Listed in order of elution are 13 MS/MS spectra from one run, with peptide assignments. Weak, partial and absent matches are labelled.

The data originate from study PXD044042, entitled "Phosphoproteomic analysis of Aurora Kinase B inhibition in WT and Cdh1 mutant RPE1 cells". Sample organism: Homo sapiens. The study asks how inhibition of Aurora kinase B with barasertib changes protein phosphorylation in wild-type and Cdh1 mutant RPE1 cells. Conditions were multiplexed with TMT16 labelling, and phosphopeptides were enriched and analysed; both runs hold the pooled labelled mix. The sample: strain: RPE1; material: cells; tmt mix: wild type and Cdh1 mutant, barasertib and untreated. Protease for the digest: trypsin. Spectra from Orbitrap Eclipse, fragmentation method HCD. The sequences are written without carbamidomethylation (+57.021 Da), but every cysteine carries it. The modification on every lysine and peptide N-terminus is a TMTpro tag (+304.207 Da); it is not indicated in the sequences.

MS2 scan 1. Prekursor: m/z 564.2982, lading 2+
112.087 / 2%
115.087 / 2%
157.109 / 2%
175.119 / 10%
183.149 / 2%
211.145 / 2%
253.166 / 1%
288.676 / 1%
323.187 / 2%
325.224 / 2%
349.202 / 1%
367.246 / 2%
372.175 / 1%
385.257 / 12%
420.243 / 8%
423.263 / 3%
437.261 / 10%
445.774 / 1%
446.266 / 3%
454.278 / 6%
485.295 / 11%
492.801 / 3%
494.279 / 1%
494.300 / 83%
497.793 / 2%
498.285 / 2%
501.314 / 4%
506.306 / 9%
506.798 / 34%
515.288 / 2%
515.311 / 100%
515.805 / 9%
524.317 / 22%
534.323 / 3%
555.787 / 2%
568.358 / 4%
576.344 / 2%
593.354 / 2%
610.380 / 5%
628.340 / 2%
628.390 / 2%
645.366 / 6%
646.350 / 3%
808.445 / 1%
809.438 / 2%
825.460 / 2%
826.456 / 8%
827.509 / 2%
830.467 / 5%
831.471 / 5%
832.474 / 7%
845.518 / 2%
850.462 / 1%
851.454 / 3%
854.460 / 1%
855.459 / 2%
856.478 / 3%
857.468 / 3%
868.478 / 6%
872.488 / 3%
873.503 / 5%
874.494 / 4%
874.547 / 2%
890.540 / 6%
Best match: none found

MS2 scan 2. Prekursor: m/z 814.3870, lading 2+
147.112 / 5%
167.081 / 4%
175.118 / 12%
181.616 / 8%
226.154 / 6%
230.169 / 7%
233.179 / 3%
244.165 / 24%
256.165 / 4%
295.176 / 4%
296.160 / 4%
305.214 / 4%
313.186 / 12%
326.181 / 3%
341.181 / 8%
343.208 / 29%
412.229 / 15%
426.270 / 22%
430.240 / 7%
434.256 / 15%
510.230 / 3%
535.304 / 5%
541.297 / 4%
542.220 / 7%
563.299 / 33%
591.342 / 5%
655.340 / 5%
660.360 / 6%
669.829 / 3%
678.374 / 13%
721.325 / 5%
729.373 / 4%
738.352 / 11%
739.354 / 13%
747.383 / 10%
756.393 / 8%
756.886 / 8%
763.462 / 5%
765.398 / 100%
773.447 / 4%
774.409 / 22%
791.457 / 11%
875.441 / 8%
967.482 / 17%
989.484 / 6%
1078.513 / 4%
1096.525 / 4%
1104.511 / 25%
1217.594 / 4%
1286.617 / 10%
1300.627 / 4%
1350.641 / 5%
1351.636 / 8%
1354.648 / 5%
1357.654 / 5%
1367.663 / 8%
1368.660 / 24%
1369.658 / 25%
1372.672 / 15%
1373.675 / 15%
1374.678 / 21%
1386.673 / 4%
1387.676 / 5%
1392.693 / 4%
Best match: unassigned

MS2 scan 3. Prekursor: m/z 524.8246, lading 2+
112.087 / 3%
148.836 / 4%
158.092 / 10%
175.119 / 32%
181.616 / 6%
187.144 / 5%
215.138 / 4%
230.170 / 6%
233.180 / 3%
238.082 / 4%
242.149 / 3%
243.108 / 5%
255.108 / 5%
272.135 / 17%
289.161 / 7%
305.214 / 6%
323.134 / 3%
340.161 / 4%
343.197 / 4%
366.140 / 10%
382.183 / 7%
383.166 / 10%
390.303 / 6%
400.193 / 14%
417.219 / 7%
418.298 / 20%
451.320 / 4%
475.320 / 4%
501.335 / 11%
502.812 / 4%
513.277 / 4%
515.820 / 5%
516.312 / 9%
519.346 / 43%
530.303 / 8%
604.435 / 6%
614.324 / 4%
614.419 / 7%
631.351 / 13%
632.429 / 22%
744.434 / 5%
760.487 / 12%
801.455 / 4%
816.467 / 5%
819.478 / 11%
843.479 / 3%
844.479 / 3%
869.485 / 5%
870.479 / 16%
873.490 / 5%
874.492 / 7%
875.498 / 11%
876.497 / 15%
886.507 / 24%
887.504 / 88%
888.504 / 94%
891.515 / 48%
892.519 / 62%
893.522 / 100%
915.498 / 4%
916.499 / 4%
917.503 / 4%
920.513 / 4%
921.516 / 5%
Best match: unassigned

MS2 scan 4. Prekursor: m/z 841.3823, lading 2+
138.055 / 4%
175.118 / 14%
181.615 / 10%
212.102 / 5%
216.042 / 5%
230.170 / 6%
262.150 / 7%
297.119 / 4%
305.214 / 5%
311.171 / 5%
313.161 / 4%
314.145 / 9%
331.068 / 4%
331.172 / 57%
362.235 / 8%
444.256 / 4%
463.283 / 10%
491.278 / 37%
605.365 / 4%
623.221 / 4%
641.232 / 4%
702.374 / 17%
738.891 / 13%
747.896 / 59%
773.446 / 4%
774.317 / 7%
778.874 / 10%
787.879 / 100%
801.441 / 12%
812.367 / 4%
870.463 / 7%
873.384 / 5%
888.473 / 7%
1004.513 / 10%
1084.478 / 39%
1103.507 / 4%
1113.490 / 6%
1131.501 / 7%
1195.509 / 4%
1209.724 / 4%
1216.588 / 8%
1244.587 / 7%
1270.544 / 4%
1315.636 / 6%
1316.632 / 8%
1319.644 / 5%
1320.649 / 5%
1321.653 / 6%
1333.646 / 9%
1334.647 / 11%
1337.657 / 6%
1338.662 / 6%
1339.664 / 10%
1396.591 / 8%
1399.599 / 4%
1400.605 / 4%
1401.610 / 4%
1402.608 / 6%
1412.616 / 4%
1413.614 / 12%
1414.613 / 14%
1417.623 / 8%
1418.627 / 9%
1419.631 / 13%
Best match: unassigned

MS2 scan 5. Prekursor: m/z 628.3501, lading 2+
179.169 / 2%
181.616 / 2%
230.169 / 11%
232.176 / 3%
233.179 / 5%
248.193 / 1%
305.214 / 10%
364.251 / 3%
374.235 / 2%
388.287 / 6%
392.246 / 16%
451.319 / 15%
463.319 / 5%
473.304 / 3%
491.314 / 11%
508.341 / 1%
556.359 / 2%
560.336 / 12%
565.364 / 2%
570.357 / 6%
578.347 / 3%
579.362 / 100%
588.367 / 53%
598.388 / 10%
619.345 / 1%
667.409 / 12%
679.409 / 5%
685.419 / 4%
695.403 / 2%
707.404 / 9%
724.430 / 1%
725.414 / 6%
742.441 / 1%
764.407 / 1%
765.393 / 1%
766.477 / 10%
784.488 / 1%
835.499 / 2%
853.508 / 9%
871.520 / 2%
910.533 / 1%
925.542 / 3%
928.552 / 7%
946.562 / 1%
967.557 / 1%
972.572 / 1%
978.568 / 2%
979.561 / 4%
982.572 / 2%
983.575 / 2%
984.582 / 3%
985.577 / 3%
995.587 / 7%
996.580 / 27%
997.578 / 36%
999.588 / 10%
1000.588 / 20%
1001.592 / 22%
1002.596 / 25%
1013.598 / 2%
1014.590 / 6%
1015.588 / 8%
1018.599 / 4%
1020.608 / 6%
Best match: no peptide assigned

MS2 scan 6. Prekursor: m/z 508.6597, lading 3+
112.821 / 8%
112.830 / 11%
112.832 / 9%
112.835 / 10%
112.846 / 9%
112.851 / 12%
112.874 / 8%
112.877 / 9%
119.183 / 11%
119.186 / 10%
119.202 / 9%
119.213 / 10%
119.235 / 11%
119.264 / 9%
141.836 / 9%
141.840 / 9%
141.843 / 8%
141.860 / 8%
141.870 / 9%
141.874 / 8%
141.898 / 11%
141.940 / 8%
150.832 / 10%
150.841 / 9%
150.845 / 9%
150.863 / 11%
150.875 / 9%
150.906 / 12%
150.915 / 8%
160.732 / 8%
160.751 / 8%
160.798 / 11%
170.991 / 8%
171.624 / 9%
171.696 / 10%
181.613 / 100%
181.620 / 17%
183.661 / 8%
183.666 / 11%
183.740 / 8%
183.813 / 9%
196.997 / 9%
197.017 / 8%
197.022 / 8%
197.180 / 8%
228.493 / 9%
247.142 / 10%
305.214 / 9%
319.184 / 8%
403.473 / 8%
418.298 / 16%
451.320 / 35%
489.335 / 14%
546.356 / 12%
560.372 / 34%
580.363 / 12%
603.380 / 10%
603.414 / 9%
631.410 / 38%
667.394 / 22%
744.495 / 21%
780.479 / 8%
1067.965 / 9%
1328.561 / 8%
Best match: AIAALISEK
Posterior probability: 95%
Close rivals: none
Mods: only the fixed ones | Explained intensity: 25%
Matched peaks:
* 631.410 = b4
* 451.320 = y1
* 560.372 = b3
* 667.394 = y3
* 744.495 = b5
* 489.335 = b2
* 580.363 = y2
* 305.214 = cleaved tag
* 603.414 = a4
* 780.479 = y4

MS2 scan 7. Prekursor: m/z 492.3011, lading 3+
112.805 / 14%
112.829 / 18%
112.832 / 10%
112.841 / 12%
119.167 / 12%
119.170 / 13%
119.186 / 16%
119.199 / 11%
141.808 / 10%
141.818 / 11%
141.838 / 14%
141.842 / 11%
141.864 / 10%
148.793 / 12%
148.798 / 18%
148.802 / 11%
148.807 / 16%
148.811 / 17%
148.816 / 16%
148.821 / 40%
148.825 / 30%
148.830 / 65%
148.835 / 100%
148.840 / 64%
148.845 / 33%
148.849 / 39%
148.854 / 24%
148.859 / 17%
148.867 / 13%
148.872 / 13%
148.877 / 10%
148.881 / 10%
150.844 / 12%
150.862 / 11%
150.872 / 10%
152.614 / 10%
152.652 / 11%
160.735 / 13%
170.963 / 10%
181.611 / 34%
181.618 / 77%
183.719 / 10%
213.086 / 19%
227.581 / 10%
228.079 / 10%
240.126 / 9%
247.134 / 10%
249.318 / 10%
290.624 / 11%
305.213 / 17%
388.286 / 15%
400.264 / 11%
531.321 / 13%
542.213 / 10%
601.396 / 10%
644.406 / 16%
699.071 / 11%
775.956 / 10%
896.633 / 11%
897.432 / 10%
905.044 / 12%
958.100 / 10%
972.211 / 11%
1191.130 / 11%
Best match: no peptide assigned

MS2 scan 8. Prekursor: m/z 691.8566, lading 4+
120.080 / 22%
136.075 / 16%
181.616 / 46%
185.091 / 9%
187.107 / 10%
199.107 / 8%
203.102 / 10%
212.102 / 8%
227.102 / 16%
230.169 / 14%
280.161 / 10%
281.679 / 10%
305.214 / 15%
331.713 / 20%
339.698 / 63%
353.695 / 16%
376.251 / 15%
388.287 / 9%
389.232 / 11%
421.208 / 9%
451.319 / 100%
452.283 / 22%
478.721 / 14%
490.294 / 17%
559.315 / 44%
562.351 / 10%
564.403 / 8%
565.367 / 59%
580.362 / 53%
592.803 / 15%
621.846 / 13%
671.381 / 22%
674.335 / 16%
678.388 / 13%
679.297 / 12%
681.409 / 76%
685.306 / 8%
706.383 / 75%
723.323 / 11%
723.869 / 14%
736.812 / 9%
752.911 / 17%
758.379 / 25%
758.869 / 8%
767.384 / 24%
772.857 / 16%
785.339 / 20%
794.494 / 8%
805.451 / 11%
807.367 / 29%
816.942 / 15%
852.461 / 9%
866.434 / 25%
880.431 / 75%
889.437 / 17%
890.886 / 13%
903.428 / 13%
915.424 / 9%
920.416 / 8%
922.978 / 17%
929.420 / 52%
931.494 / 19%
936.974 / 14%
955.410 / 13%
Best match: not identified

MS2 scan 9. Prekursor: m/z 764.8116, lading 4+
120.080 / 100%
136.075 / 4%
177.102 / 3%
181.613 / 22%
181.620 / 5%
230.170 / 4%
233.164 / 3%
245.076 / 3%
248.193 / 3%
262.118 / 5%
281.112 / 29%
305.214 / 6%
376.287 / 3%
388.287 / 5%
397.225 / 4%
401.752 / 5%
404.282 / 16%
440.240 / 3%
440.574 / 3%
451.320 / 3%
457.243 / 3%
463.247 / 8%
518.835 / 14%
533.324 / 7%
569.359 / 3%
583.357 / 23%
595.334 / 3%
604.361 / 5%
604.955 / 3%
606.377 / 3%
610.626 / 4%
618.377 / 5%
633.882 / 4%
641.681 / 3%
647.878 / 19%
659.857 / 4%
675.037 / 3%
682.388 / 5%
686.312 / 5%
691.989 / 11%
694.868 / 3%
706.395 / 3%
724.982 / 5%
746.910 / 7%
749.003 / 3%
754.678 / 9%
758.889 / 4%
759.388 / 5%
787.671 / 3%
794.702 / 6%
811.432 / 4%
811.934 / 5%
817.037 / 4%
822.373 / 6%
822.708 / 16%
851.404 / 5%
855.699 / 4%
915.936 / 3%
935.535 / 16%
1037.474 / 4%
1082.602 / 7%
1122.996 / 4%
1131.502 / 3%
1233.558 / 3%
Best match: no peptide assigned

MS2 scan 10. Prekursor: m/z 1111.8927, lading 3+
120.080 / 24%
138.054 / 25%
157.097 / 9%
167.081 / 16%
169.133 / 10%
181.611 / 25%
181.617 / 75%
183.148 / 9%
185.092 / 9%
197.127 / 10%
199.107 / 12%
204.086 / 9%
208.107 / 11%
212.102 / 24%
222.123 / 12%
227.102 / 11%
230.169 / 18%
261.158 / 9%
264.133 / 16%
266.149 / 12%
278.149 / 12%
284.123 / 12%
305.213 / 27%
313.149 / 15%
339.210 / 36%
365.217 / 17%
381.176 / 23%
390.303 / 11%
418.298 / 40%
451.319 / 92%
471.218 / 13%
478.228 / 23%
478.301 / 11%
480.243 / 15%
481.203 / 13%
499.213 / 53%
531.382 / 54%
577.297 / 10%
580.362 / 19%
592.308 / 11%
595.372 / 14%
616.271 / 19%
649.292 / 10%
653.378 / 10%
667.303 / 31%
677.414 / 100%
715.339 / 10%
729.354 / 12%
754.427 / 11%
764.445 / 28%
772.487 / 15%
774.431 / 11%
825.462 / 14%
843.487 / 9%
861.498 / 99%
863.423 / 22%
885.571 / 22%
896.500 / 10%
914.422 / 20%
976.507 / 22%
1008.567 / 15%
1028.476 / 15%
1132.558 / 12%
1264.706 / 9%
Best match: no reliable match

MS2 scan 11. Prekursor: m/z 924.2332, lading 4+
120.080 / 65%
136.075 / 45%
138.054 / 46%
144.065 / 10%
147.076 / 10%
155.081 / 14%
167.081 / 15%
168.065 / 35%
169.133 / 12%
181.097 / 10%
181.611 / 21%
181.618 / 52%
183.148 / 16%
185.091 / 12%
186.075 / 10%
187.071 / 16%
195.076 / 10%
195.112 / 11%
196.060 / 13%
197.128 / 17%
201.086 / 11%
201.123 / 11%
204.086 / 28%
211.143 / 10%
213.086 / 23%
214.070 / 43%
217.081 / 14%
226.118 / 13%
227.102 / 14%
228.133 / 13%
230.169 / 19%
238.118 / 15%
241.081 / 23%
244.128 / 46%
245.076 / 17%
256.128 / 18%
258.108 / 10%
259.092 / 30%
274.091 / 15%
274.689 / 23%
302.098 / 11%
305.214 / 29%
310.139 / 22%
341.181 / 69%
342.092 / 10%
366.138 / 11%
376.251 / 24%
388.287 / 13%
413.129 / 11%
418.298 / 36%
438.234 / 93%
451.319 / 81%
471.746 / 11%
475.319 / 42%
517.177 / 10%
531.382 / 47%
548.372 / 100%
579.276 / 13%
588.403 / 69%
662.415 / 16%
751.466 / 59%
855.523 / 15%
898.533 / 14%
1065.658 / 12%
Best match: not identified

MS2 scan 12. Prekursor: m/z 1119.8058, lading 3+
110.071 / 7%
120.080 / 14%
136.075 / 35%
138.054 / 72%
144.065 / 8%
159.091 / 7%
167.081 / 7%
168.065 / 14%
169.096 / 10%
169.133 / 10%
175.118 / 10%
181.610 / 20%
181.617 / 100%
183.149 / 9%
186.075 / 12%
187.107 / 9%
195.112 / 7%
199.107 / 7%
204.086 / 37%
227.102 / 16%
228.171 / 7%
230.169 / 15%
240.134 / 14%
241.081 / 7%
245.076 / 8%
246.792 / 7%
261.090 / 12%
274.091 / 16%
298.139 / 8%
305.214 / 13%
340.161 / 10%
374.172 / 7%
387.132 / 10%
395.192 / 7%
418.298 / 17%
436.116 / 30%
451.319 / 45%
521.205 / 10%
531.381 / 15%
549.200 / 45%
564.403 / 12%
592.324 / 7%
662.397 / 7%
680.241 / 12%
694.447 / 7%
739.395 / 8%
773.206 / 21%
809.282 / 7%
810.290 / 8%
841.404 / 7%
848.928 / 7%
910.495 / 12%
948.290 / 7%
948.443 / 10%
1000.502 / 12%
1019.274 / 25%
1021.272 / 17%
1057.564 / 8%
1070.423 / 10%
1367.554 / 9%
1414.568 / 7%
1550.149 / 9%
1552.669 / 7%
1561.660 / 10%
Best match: no reliable match

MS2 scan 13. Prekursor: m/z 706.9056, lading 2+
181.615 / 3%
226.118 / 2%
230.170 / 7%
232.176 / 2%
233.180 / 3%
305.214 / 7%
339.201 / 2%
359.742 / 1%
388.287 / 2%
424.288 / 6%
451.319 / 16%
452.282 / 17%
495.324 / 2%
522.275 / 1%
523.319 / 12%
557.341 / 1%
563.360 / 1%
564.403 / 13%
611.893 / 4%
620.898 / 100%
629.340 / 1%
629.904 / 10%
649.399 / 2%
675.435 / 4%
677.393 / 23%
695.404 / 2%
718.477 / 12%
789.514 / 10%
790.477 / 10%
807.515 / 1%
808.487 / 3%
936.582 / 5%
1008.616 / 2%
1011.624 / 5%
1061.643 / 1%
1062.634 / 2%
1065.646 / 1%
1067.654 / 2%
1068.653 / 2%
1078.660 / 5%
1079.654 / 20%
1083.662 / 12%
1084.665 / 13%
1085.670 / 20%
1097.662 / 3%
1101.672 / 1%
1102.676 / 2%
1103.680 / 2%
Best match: unknown